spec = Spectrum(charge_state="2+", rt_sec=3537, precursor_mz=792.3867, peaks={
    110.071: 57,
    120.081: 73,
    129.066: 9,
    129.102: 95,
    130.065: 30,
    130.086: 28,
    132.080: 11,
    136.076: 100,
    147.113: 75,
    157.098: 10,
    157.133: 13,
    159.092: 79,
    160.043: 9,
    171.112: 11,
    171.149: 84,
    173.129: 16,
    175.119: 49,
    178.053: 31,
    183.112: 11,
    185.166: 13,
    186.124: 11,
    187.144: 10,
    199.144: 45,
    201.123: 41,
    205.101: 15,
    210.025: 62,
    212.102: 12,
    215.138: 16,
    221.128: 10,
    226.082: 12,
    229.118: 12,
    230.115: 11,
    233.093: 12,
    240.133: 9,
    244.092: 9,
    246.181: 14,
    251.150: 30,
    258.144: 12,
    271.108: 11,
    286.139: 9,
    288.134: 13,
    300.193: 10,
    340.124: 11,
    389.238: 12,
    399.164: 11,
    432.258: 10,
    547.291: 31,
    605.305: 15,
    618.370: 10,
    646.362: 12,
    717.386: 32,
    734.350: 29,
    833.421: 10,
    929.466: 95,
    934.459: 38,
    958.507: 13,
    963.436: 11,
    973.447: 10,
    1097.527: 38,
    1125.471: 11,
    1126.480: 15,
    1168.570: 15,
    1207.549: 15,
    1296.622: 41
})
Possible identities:
  WTGAAYTVETDIEK, confident
Calculated monoisotopic mass: 1582.7515 Da; Mass error: +4.6 ppm; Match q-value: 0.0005; Neutral mass: 1582.759 Da
What each peak is:
* 129.10 = y1-H2O
* 130.09 = y1-NH3
* 136.08 = imm Y
* 147.11 = y1
* 159.09 = imm W
* 258.14 = y2-H2O
* 288.13 = b2
* 389.24 = y3
* 605.31 = y5
* 734.35 = y6
* 833.42 = y7
* 934.46 = y8
* 1097.53 = y9
* 1168.57 = y10
* 1296.62 = y12

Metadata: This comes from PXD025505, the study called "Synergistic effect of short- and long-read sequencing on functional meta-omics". Conditions of this sample: organism: human gut metagenome; material: feces; clinical group: healthy; extract: protein fraction from sequential DNA/RNA/protein extraction, in-gel tryptic digest. Proteins were cut into peptides with trypsin. Acquisition was done on Q Exactive HF.